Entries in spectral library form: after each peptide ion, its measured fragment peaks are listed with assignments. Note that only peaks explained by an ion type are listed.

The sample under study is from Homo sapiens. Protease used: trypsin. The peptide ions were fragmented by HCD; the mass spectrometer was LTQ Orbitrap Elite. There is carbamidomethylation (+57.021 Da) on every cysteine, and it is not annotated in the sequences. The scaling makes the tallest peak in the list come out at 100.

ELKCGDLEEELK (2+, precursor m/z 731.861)
> 129.102 [100] y1-H2O
> 130.086 [8] y1-NH3
> 133.043 [2] imm(C(cam))
> 147.113 [19] y1
> 215.139 [20] a2
> 225.123 [2] b2-H2O
> 242.186 [6] y2-H2O
> 243.133 [4] b2
> 259.092 [3] int EE
> 260.197 [17] y2
> 289.132 [2] int KC
> 333.086 [5] int CGD
> 353.218 [2] b3-H2O
> 371.229 [6] b3
> 388.136 [2] int EEE
> 389.237 [4] y3
> 500.269 [2] y4-H2O
> 513.250 [5] b4-H2O
> 518.282 [11] y4
> 531.258 [5] b4
> 602.280 [4] y10-NH3^2
> 610.795 [28] y10^2
> 647.325 [5] y5
> 667.337 [5] y11^2
> 685.298 [6] b6-H2O
> 703.307 [4] b6
> 722.853 [18] parent-H2O^2
> 760.407 [10] y6
> 798.375 [3] b7-H2O
> 875.436 [5] y7
> 927.421 [4] b8-H2O
> 932.457 [29] y8
> 945.437 [3] b8
> 1056.474 [3] b9-H2O
> 1074.477 [7] b9
> 1092.488 [46] y9
> 1185.501 [4] b10-H2O
> 1220.584 [11] y10
Assignment confidence: 99%

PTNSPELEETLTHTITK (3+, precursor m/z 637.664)
> 129.102 [35] y1-H2O
> 130.086 [26] y1-NH3
> 147.113 [45] y1
> 171.113 [85] a2
> 181.097 [18] b2-H2O
> 199.108 [74] b2
> 215.139 [17] int TL
> 216.098 [28] int TN
> 227.103 [55] int PE
> 239.113 [20] int TH
> 243.133 [19] int EL
> 248.160 [67] y2
> 295.139 [26] b3-H2O
> 313.150 [27] b3
> 314.134 [19] int SPE
> 340.189 [30] int PEL
> 361.245 [18] y3
> 382.173 [19] b4-H2O
> 400.182 [56] b4
> 453.247 [30] int TLTH
> 462.292 [44] y4
> 469.230 [24] int PELE
> 497.234 [22] b5
> 598.271 [18] int PELEE
> 599.356 [52] y5
> 608.265 [15] b6-H2O
> 609.252 [20] b6-NH3
> 626.277 [93] b6
> 700.399 [100] y6
> 711.365 [17] a7
> 722.337 [24] b7-NH3
> 739.362 [38] b7
> 747.391 [20] y13-H2O^2
> 756.399 [76] y13^2
> 799.909 [21] y14^2
> 813.485 [46] y7
> 868.397 [26] b8
> 907.463 [19] y16^2
> 914.529 [66] y8
> 1025.556 [19] y9-H2O
> 1043.572 [71] y9
> 1154.610 [19] y10-H2O
> 1172.614 [60] y10
> 1285.696 [34] y11
> 1511.799 [19] y13
Assignment confidence: 99%

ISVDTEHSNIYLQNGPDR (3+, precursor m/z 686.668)
> 136.075 [100] imm(Y)
> 173.128 [51] a2
> 175.119 [49] y1
> 201.123 [45] b2
> 225.099 [9] int HS
> 282.181 [12] b3-H2O
> 290.143 [10] y2
> 334.658 [14] y6-H2O^2
> 370.173 [9] y3-NH3
> 387.195 [17] y3
> 427.189 [8] y4-NH3
> 444.219 [52] y4
> 452.221 [9] int HSNI
> 455.187 [10] int TEHS
> 492.223 [7] b9^2
> 541.231 [15] y5-NH3
> 558.262 [96] y5
> 668.316 [11] y6-H2O
> 669.290 [49] y6-NH3
> 698.331 [11] y12-H2O^2
> 707.345 [30] y12^2
> 782.375 [9] b7
> 799.404 [97] y7
> 822.385 [17] y14^2
> 869.393 [9] b8
> 871.382 [14] y15-NH3^2
> 879.904 [23] y15^2
> 929.441 [12] y16^2
> 929.939 [16] y16^2 13C
> 945.438 [8] y8-NH3
> 955.444 [15] a9
> 962.474 [82] y8
> 963.943 [9] y17-H2O^2
> 972.955 [56] y17^2
> 983.445 [44] b9
> 1075.556 [21] y9
> 1096.533 [47] b10
> 1172.564 [14] y10-NH3
> 1189.593 [33] y10
> 1259.594 [30] b11
> 1276.628 [54] y11
> 1413.695 [20] y12
Assignment confidence: 99%

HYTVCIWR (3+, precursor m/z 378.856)
> 133.043 [78] imm(C(cam))
> 136.075 [5] imm(Y)
> 157.108 [3] y1-H2O
> 158.092 [8] y1-NH3
> 159.091 [18] imm(W)
> 172.590 [6] y2-NH3^2
> 175.119 [57] y1
> 246.126 [17] int CI-CO
> 265.117 [6] int YT
> 272.174 [3] int IW-CO
> 273.134 [24] a2
> 274.121 [3] int CI
> 300.169 [4] int IW
> 301.129 [85] b2
> 317.661 [2] y4^2
> 344.171 [26] y2-NH3
> 361.198 [100] y2
> 384.165 [17] b3-H2O
> 402.177 [53] b3
> 473.248 [7] a4
> 474.282 [77] y3
> 483.234 [25] b4-H2O
> 501.247 [24] b4
> 617.287 [11] y4-NH3
> 633.276 [4] a5
> 634.312 [55] y4
> 643.264 [3] b5-H2O
> 661.277 [9] b5
Assignment confidence: 99%

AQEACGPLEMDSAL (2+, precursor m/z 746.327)
> 132.102 [71] y1
> 133.043 [17] imm(C(cam))
> 183.076 [52] b2-NH3
> 200.103 [100] b2
> 203.138 [67] y2
> 268.165 [26] int GPL
> 312.118 [23] b3-NH3
> 316.094 [45] int MDS-H2O
> 329.145 [91] b3
> 334.108 [19] int MDS
> 340.186 [27] int PLE
> 383.156 [18] b4-NH3
> 400.186 [27] b4
> 560.213 [39] b5
> 586.257 [24] int PLEMD
> 617.226 [34] b6
> 827.366 [39] b8
> 956.416 [92] b9
Assignment confidence: 99%